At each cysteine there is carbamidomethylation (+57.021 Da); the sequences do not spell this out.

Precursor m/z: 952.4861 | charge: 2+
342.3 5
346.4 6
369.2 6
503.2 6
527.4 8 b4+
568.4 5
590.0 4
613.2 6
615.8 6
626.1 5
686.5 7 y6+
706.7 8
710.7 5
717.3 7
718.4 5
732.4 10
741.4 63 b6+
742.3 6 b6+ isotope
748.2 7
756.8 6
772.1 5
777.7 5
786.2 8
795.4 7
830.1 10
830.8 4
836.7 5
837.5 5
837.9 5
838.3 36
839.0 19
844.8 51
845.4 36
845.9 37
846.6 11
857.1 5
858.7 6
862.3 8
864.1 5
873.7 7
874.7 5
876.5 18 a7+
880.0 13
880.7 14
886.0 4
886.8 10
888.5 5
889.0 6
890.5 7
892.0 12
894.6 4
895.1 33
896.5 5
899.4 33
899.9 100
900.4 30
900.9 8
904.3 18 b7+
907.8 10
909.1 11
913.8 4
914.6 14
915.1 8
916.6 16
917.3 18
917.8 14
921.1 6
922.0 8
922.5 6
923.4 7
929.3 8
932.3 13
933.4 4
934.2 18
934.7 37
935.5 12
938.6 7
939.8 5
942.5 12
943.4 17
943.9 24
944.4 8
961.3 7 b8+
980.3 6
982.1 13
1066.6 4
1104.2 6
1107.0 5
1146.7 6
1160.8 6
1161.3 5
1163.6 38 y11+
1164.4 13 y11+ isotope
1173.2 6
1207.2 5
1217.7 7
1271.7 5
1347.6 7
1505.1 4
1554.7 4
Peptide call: KRLEVDYGLSGPNEGNR
Posterior probability: 99%
Modifications: none | Explained intensity: 15% | Cleavages seen: 5 of 16 | Measured neutral mass: 1902.958 Da | Stretches of unproven order: K1-E4, V5-D6, L9-G11, P12-R17

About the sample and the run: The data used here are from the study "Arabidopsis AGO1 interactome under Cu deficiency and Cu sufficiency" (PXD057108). Species: Arabidopsis thaliana. Experimental condition: strain: Col-0; material: seedlings; time: 12 days growth; extract: Strep-Tactin affinity purification of TST-AGO1 complexes. Proteins were subjected to digestion with trypsin. Acquisition details: instrument Orbitrap Fusion, fragmentation CID. Fragment m/z values are accurate only to about 0.5.